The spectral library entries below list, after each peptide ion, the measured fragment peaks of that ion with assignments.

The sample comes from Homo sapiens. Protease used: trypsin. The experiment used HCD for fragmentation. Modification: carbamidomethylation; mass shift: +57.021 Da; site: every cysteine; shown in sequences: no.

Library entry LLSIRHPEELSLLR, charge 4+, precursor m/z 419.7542
110.07(4) [imm(H)]
149.02(8)
156.11(6)
158.09(8) [y1-NH3]
170.06(4)
173.13(16) [LS-CO internal]
175.12(48) [y1]
199.11(10) [PE-CO internal]
199.18(47) [a2]
201.12(7) [LS internal]
227.10(17) [PE internal]
227.18(16) [b2]
271.18(16) [y2-NH3]
288.20(100) [y2]
314.21(5) [b3]
346.70(5)
356.15(24) [PEE internal]
357.23(9) [SIR internal]
360.69(10)
401.29(62) [y3]
403.24(6)
417.24(9) [y10(3+)]
425.22(12)
459.78(9)
466.29(4)
469.23(5) [PEEL internal]
469.77(6) [y8-H2O(2+)]
470.31(15) [y4-H2O]
471.31(4)
473.78(30) [b8(2+)]
477.94(4)
478.77(8) [y8(2+)]
481.76(16)
488.32(58) [y4]
494.28(15) [SIRH internal]
520.15(4)
521.97(4)
524.30(17)
529.30(4) [b9-H2O(2+)]
538.30(73) [b9(2+)]
572.81(4)
580.84(5)
583.39(19) [b5]
594.84(15) [b10(2+)]
601.40(10) [y5]
607.37(18)
629.35(18) [b11-H2O(2+)]
638.35(6) [b11(2+)]
651.19(4)
692.46(5)
712.44(7) [y6-H2O]
716.41(4) [y12-H2O(2+)]
720.47(32)
725.41(4) [y12(2+)]
730.45(14) [y6]
762.39(4)
821.43(7)
841.47(5) [y7-H2O]
849.42(22)
859.49(8) [y7]
934.51(4)
962.51(13)
1031.53(8)
1075.59(7) [b9]
Probability: 0.99

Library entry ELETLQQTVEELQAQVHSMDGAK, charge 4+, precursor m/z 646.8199
101.07(53) [imm(Q)]
102.06(52) [a1]
120.08(32)
129.07(26) [GA internal]
129.10(28) [y1-H2O]
130.09(18) [y1-NH3]
131.12(18)
136.08(26)
147.11(37) [y1]
159.11(31)
173.13(28)
185.16(18)
187.11(59)
187.14(30)
197.13(74)
200.14(40) [y2-H2O]
201.12(34) [y2-NH3]
212.10(21)
213.09(32) [ET-H2O internal]
213.16(18)
215.14(99) [a2]
221.19(21)
225.12(58) [b2-H2O]
228.13(21) [QV internal]
229.12(25) [VE internal]
231.10(27) [ET internal]
242.15(41) [LQ internal]
243.13(39) [b2]
244.09(19) [DGA internal]
259.09(39) [EE internal]
275.17(46) [y3]
286.18(61)
326.17(27)
340.16(18)
342.20(21)
354.17(38) [b3-H2O]
372.18(22) [b3]
437.20(39)
455.21(55) [b4-H2O]
522.25(34) [y10(2+)]
550.29(22)
555.36(100)
568.30(29) [b5-H2O]
577.27(19) [y11-H2O(2+)]
577.77(46) [y11-NH3(2+)]
604.34(21)
608.27(49) [y6]
642.82(45) [y12(2+)]
668.45(62)
707.34(42) [y13(2+)]
737.37(19)
745.33(75) [y7]
762.86(32) [y14-H2O(2+)]
767.51(79)
771.86(86) [y14(2+)]
821.40(34) [y15(2+)]
844.40(44) [y8]
896.56(99)
972.46(33) [y9]
1009.64(81)
1043.49(66) [y10]
1065.54(21)
1108.71(21)
1171.55(25) [y11]
Probability: 0.99